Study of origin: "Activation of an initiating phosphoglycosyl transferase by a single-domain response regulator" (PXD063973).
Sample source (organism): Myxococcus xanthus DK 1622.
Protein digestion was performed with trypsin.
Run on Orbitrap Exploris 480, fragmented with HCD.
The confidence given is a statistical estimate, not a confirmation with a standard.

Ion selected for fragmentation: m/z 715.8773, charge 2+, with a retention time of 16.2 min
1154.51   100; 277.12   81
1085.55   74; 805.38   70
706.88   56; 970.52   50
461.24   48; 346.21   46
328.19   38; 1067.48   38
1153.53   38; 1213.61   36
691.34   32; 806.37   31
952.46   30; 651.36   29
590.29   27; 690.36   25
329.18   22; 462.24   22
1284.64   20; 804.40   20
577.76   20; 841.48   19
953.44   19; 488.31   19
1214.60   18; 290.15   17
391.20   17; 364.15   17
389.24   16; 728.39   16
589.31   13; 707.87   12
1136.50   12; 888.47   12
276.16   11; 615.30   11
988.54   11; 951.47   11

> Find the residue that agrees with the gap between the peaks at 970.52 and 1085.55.
Gap: 115.03 | Match: asparagine (N) with deamidation | Residue mass: 115.03

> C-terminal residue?
That is lysine (K).

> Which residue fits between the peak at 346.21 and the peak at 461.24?
The step is 115.03; asparagine (N) with deamidation has residue mass 115.03 and matches it.

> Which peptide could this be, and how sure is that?
ERLVTELEN(deam)QAK
Probability: 98%

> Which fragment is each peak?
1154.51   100 [?]; 277.12   81 [?]
1085.55   74 [b(9)]; 805.38   70 [?]
706.88   56 [p-H2O²⁺]; 970.52   50 [b(8)]
461.24   48 [y(4)]; 346.21   46 [y(3)]
328.19   38 [?]; 1067.48   38 [?]
1153.53   38 [?]; 1213.61   36 [b(10)]
691.34   32 [?]; 806.37   31 [?]
952.46   30 [?]; 651.36   29 [y(11)²⁺]
590.29   27 [?]; 690.36   25 [?]
329.18   22 [y(3)-NH3]; 462.24   22 [?]
1284.64   20 [b(11)]; 804.40   20 [?]
577.76   20 [?]; 841.48   19 [b(7)]
953.44   19 [?]; 488.31   19 [?]
1214.60   18 [?]; 290.15   17 [?]
391.20   17 [?]; 364.15   17 [?]
389.24   16 [?]; 728.39   16 [b(6)]
589.31   13 [?]; 707.87   12 [?]
1136.50   12 [?]; 888.47   12 [?]
276.16   11 [?]; 615.30   11 [?]
988.54   11 [?]; 951.47   11 [?]

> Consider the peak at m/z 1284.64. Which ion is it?
That peak, m/z 1284.64, is b(11): the first 11 residues (ERLVTELENQA), charge 1+.

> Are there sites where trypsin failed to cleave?
1 altogether: after R2.

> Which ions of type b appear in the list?
b6, b7, b8, b9, b10 and b11.

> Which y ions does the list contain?
y3, y4 and y11.